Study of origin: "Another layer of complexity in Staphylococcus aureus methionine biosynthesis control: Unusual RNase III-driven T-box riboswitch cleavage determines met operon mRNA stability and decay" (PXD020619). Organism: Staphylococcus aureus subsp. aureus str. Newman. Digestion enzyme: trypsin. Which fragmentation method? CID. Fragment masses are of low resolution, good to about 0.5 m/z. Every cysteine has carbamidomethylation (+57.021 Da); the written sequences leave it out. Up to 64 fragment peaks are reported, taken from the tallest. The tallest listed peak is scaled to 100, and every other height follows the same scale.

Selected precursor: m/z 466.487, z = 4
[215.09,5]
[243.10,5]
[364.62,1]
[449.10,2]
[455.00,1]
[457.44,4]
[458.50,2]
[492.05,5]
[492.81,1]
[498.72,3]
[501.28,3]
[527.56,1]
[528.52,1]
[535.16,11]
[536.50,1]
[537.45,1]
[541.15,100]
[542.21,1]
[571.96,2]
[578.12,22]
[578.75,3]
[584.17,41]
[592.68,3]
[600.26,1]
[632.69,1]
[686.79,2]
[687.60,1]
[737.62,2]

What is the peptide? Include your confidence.
IEFTGNKETDKVYYR (firm, 99%)

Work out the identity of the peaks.
| m/z | ion |
|---|---|
| 215.09 | a2 |
| 243.10 | b2 |
| 492.05 | y12+++ |
| 501.28 | y3 |
| 535.16 | y13-H2O+++ |
| 541.15 | y13+++ |
| 578.12 | y14-H2O+++ |
| 584.17 | y14+++ |
| 686.79 | y11++ |
| 737.62 | y12++ |

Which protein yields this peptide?
Large ribosomal subunit protein uL13 (rplM, A6QJ60), residues 63 to 77.

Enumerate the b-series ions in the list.
b2.

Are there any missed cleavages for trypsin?
2 left uncut: after K7 and K11.

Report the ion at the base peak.
Identity of m/z 541.15: y13+++ - the last 13 residues (FTGNKETDKVYYR), charge 3+.